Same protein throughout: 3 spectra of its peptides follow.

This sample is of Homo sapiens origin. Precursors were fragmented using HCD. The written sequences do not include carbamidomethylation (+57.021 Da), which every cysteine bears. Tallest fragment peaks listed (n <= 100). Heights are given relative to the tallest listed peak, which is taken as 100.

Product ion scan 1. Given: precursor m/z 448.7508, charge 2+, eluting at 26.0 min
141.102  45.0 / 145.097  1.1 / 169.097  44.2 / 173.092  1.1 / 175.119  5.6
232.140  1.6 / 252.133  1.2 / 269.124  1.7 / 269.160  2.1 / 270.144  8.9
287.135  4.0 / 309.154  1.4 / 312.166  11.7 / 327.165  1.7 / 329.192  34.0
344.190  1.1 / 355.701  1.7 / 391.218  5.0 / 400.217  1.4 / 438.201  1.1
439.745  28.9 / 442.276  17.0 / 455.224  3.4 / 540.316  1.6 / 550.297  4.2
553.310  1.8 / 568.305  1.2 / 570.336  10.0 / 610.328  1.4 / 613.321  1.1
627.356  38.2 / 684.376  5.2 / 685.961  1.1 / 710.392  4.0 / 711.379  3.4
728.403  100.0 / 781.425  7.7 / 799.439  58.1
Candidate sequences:
#1 PATGQLPGR 99%
Fragment ions:
175.119: y1
232.140: y2
329.192: y3
442.276: y4
570.336: y5
627.356: y6
728.403: y7
799.439: y8
169.097: b2
270.144: b3
327.165: b4
455.224: b5
568.305: b6
312.166: y3-NH3
553.310: y5-NH3
610.328: y6-NH3
710.392: y7-H2O
711.379: y7-NH3
355.701: y7-H2O^2
781.425: y8-H2O
391.218: y8-H2O^2
252.133: b3-H2O
309.154: b4-H2O
438.201: b5-NH3
550.297: b6-H2O
141.102: a2
540.316: a6
439.745: parent-H2O^2
145.097: internal AT-CO
173.092: internal AT
269.124: internal TGQ-H2O
287.135: internal TGQ
400.217: internal TGQL

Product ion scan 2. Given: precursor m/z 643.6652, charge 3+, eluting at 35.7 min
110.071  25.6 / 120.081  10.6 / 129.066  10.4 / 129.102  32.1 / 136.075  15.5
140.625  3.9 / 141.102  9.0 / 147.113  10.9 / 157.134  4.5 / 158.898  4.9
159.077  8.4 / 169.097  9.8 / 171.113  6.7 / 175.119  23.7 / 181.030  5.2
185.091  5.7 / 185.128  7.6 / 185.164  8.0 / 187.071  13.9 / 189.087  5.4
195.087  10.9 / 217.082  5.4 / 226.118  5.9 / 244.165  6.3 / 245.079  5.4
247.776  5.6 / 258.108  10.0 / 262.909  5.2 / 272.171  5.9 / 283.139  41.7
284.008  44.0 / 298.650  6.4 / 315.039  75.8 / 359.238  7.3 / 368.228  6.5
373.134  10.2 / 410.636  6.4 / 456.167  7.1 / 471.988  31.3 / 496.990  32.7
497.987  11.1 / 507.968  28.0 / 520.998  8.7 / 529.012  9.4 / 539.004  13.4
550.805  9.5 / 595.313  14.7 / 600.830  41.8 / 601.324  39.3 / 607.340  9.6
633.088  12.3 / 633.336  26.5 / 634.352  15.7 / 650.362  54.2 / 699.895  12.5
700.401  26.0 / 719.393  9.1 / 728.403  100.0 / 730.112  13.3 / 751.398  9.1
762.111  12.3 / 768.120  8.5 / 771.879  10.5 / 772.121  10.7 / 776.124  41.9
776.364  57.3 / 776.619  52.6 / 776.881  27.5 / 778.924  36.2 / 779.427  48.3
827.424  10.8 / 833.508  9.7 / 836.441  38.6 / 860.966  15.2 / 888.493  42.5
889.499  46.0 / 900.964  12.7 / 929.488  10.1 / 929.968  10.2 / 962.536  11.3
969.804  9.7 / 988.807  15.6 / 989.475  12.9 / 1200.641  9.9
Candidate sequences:
#1 AGEDTGVVTHEQFKAALR 99%
Fragment ions:
175.119: y1
359.238: y3
833.508: y7
962.536: y8
1200.641: y10
600.830: y10^2
650.362: y11^2
699.895: y12^2
728.403: y13^2
778.924: y14^2
836.441: y15^2
900.964: y16^2
929.488: y17^2
129.066: b2
258.108: b3
373.134: b4
719.393: y13-H2O^2
827.424: y15-H2O^2
456.167: b5-H2O
776.881: b15-H2O^2
110.071: immonium H
120.081: immonium F
779.427: y14^2+i

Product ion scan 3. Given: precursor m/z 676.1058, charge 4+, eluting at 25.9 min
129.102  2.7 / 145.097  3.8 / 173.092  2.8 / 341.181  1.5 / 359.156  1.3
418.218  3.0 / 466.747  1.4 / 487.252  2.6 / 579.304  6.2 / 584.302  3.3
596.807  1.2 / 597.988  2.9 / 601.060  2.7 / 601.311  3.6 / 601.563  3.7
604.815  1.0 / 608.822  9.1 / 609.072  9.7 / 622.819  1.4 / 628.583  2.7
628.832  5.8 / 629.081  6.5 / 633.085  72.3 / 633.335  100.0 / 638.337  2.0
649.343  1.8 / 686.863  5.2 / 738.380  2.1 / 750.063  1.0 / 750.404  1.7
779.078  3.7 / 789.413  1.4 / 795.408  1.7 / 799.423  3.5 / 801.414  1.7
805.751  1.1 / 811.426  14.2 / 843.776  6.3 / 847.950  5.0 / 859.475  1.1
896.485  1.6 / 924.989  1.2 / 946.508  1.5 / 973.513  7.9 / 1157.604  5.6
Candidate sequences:
#1 TAPPSSSKPGPPPQSKPNSSFRPPQK 99%
Fragment ions:
859.475: y7
946.508: y8
1157.604: y10
579.304: y10^2
686.863: y12^2
799.423: y14^2
847.950: y15^2
896.485: y16^2
597.988: y16^3
924.989: y17^2
973.513: y18^2
649.343: y18^3
750.063: y21^3
779.078: y22^3
811.426: y23^3
608.822: y23^4
843.776: y24^3
633.085: y24^4
173.092: b2
601.311: b13^2
129.102: y1-H2O
738.380: b8-H2O
418.218: b9-H2O^2
145.097: a2
359.156: internal PSSS
487.252: internal PSSSK
584.302: internal PPSSSK
609.072: y23^4+i
633.335: y24^4+i
750.404: y21^3+i

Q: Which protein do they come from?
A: Serine/threonine-protein kinase PAK 6 (PAK6, Q9NQU5).

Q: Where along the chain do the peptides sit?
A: TAPPSSSKPGPPPQSKPNSSFRPPQK (271-296), PATGQLPGR (337-345), AGEDTGVVTHEQFKAALR (378-395).

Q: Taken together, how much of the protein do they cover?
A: 53 of 681 residues; coverage 8%.